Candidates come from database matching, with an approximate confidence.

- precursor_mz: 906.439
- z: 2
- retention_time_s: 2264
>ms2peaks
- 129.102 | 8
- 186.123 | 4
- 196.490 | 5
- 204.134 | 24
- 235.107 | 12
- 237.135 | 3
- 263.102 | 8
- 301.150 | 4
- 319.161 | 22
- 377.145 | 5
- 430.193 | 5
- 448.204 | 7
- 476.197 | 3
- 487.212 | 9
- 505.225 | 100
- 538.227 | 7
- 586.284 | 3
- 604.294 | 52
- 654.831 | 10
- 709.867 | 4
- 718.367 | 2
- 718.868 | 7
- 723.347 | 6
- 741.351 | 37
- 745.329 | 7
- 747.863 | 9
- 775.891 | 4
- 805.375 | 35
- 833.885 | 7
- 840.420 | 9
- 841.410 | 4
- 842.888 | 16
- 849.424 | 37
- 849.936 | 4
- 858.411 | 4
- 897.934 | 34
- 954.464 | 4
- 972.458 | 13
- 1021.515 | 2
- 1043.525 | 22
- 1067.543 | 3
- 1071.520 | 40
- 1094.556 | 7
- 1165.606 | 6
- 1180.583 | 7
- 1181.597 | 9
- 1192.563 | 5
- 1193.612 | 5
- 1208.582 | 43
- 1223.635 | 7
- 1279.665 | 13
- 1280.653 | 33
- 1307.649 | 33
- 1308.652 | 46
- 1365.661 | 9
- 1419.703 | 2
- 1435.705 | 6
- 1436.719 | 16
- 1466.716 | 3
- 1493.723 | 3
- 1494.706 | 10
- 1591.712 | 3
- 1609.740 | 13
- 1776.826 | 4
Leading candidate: DFNPDRLNVHVGEDGK (prob. 0.99)
Mods: none; Calculated monoisotopic mass: 1810.8598 Da; Explained intensity: 62%; Bonds covered: 11 of 15; Protein match: Proteinase inhibitor I78 (SMACR_03762, A0A8S8ZMD2); Protein positions: 60-75; Species: Sordaria macrospora; Precursor neutral mass: 1810.863 Da; Residues whose order the peaks leave open: D1-F2, P4-R6, G15-K16
Identified fragments:
129.102: y_1-H2O
186.123: y_2-H2O
204.134: y_2
235.107: a_2
237.135: int. VH
263.102: b_2
301.150: y_3-H2O
319.161: y_3
377.145: b_3
430.193: y_4-H2O
448.204: y_4
487.212: y_5-H2O
505.225: y_5
586.284: y_6-H2O
604.294: y_6
718.367: y_13^2+
723.347: y_7-H2O
741.351: y_7
745.329: b_6
840.420: y_8
858.411: b_7
954.464: y_9
972.458: b_8
1043.525: a_9
1067.543: y_10
1071.520: b_9
1180.583: a_10
1208.582: b_10
1307.649: b_11
1308.652: b_11 iso1
1493.723: b_13
1591.712: b_14-NH3

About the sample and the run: The sample derives from Sordaria macrospora. Sample details: strain: R19027 (wild type); genotype: wild type; genome: PRJNA391581; material: mycelium; time: 7 days; medium: BMM liquid medium; method: trypsin digestion, pH 8. The proteins were cleaved with trypsin.